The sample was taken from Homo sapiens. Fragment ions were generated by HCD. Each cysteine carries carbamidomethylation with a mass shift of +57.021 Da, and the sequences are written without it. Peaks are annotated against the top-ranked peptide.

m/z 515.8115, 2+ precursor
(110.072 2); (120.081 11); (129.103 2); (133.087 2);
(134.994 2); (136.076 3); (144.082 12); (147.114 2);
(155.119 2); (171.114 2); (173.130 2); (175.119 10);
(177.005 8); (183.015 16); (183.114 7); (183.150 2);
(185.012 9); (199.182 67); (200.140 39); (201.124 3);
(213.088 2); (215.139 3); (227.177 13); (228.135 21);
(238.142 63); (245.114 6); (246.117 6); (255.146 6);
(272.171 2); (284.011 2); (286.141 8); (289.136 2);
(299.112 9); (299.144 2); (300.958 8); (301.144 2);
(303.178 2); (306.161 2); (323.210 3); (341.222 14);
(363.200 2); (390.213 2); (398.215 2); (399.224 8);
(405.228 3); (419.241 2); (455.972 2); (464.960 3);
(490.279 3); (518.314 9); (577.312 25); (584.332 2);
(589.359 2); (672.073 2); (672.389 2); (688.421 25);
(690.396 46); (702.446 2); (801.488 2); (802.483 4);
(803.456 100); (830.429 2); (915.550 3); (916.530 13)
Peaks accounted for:
| m/z | ion |
|---|---|
| 175.119 | y1 |
| 306.161 | y2 |
| 419.241 | y3 |
| 490.279 | y4 |
| 577.312 | y5 |
| 690.396 | y6 |
| 228.135 | b2 |
| 341.222 | b3 |
| 289.136 | y2-NH3 |
| 672.389 | y6-H2O |
| 323.210 | b3-H2O |
| 200.140 | a2 |
Plausible peptides:
  NILISALMR	0.75
  NLILSAFPR	0.25